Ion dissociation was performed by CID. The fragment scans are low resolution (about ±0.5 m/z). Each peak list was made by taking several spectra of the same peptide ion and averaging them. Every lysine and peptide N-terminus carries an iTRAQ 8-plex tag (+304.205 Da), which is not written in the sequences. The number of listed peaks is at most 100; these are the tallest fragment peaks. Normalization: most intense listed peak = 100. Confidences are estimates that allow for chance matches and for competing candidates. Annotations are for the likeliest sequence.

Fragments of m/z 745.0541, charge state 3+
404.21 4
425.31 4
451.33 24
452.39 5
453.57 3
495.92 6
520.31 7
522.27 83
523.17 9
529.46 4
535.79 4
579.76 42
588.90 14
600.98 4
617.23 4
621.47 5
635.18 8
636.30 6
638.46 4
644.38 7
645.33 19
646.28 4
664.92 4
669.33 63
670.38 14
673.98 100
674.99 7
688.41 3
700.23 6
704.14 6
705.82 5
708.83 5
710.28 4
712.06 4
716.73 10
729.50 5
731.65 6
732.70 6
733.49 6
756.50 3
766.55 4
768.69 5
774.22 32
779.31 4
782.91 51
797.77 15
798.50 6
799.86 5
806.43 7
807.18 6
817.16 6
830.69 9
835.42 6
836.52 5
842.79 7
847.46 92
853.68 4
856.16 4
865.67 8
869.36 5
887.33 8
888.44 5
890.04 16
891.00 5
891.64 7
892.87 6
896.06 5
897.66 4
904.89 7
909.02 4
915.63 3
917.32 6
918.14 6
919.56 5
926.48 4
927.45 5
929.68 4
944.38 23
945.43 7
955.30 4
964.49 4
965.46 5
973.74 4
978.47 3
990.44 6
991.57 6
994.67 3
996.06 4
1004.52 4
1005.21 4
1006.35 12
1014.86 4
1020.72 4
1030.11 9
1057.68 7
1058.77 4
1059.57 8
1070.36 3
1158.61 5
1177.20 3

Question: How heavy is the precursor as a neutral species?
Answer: M = (m/z − 1.00728) × 3 = 2232.140 Da.

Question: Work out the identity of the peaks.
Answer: 522.27 y4, 669.33 y5, 887.33 y7, 944.38 y8, 806.43 b5, 919.56 b6, 990.44 b7, 588.90 b9^2+, 645.33 b10^2+, 673.98 b11^2+, 782.91 b13^2+, 1030.11 b17^2+, 579.76 b9-18^2+, 774.22 b13-18^2+, 847.46 b14-18^2+, 523.17 y4 isotope, 670.38 y5 isotope, 888.44 y7 isotope, 945.43 y8 isotope

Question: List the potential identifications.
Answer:
  ASDLDIASVLGMSFPSYR [99%]